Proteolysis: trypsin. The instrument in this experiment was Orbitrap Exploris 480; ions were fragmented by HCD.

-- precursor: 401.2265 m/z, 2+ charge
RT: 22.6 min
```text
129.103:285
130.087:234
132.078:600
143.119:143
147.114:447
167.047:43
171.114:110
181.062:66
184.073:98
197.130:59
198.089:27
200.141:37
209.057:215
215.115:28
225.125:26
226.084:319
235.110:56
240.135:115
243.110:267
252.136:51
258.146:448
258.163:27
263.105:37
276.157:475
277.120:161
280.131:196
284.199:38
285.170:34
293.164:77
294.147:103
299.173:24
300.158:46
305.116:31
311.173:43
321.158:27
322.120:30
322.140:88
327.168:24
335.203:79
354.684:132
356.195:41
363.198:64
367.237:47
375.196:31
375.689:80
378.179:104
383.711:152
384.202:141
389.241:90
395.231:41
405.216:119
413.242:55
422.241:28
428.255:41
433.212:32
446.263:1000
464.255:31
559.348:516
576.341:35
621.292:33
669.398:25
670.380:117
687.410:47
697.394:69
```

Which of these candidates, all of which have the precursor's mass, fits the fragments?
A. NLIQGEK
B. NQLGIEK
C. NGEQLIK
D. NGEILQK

Chosen: B (NQLGIEK).

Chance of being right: 99%
Annotation: 129.10: y1-18; 130.09: y1-17; 143.12: int LG-28; 147.11: y1; 171.11: int LG; 215.12: a2; 226.08: b2-17; 243.11: b2; 258.15: y2-18; 276.16: y2; 284.20: int LGI; 299.17: int QLG; 300.16: int GIE; 335.20: y6-18^2+; 356.20: b3; 389.24: y3; 413.24: int LGIE; 428.26: y4-18; 446.26: y4; 559.35: y5; 669.40: y6-18; 670.38: y6-17; 687.41: y6